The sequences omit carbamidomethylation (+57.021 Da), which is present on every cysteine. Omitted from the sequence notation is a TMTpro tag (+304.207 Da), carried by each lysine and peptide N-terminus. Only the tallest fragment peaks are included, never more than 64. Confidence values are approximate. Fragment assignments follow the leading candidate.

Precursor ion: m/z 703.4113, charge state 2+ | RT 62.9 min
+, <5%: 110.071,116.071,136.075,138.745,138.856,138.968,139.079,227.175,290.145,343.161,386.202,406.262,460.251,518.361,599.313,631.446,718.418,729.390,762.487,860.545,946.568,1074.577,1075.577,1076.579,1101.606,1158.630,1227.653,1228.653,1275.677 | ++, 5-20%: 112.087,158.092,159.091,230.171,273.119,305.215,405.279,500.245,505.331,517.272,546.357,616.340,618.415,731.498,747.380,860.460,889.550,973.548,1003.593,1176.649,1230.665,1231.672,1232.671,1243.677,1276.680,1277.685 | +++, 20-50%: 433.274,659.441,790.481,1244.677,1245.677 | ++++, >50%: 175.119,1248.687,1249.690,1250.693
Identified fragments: 175.119 -> y1; 290.145 -> y2; 460.251 -> y4; 517.272 -> y5; 616.340 -> y6; 747.380 -> y7; 860.460 -> y8; 973.548 -> y9; 433.274 -> b1; 546.357 -> b2; 659.441 -> b3; 790.481 -> b4; 889.550 -> b5; 946.568 -> b6; 1003.593 -> b7; 158.092 -> y1-NH3; 273.119 -> y2-NH3; 386.202 -> y3-NH3; 500.245 -> y5-NH3; 599.313 -> y6-NH3; 405.279 -> a1; 518.361 -> a2; 631.446 -> a3; 762.487 -> a4; 343.161 -> int GGLD; 112.087 -> R-NH3 immonium; 305.215 -> intact tag
Leading candidate: QLLMVGGLDR (secure)
Monoisotopic mass: 1404.8084 Da | Share of listed intensity explained: 36% | Bonds covered: 9 of 9 | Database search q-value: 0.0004 | Protein's organism: Homo sapiens

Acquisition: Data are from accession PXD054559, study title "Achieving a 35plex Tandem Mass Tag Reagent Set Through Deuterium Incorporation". The sample was sourced from Homo sapiens. Recorded for this sample: material: cells. Proteolytic enzyme: trypsin. The method of fragmentation was HCD.